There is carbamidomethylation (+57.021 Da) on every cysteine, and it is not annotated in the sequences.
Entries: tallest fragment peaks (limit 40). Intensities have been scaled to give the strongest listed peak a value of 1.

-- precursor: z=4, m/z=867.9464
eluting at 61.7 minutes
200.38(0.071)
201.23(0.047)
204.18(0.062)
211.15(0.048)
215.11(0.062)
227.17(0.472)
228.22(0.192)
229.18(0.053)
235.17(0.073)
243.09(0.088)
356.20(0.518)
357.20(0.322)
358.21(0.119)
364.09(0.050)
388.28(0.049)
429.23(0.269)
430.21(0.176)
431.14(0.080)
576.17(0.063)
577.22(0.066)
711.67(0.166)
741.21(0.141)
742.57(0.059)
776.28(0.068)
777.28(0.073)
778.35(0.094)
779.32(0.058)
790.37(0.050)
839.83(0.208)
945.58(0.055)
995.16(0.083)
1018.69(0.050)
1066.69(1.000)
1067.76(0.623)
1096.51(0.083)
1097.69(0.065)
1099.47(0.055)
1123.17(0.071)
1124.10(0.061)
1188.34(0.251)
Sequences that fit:
1. DLREELITEFPHVVLLTSDESWRAEDALGK (strong)
PTMs: none; Error: -0.2 ppm; Bonds covered: 5 of 29; From protein: Uncharacterized protein YpiF (ypiF, P54391); Residues: 80-109; Measured neutral mass: 3467.756 Da
Matched peaks:
* 204.18 = y2+
* 211.15 = b2-H2O+
* 388.28 = y4+
* 741.21 = b12++
* 790.37 = b13++
* 839.83 = y15++ or b14++
* 945.58 = y17++
* 995.16 = y18++
* 1099.47 = b9+

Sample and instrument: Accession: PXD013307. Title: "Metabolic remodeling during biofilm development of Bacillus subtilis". Source species: Bacillus subtilis subsp. subtilis NCIB 3610 = ATCC 6051 = DSM 10. Recorded for this sample: strain: NCIB 3610; material: pellicle biofilm cells; time: 32 h. The peptides result from digestion with trypsin. Method used for fragmentation: HCD. The fragment scans are low resolution (about ±0.5 m/z).